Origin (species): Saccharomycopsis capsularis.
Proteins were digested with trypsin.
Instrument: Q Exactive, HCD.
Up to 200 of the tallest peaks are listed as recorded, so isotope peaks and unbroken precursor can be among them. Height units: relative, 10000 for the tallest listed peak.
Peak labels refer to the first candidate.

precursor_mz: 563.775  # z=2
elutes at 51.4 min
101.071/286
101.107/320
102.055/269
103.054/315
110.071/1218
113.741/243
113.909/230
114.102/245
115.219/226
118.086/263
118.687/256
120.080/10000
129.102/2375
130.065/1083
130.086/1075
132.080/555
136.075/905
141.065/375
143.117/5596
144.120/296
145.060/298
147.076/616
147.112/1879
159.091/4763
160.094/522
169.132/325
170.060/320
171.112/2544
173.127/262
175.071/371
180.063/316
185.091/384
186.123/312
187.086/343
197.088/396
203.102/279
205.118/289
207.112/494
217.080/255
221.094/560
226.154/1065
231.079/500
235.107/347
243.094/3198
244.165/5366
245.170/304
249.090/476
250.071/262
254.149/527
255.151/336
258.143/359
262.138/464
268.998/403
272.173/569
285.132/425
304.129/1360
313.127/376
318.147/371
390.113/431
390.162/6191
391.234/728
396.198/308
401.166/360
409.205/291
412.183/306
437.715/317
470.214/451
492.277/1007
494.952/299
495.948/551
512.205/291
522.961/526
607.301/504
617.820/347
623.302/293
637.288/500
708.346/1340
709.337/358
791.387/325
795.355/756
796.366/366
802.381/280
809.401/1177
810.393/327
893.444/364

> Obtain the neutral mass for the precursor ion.
Neutral mass: 1125.535 Da; formula: (m/z − 1.00728) × 2.

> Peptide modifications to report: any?
Yes, this peptide has oxidation on M3.

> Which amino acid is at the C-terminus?
Lysine, written K.

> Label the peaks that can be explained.
101.107 (imm(K)), 120.080 (imm(F)), 129.102 (y1-H2O+), 130.086 (y1-NH3+), 143.117 (a2+), 144.120 (a2+ isotope), 147.112 (y1+), 171.112 (b2+), 185.091 (internal-TT-H2O), 203.102 (internal-TT), 217.080 (internal-TD), 221.094 (internal-M[Oxidation]T-CO), 226.154 (y2-H2O+), 231.079 (internal-M[Oxidation]T-H2O), 244.165 (y2+), 245.170 (y2+ isotope), 249.090 (internal-M[Oxidation]T), 254.149 (b3-CH4SO+), 318.147 (b3+), 391.234 (y3+), 396.198 (y7-H2O++), 470.214 (y8-NH3++), 492.277 (y4+), 607.301 (y5+), 708.346 (y6+), 791.387 (y7-H2O+), 809.401 (y7+)

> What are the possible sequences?
GIM[Oxidation]TTDTFPK [very strong, 99%]

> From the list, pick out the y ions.
y1, y2, y3, y4, y5, y6 and y7.

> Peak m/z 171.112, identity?
m/z 171.112, ion b2+, the first 2 residues (GI), charge 1+.

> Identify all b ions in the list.
b2 and b3.

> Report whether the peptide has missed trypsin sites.
Zero.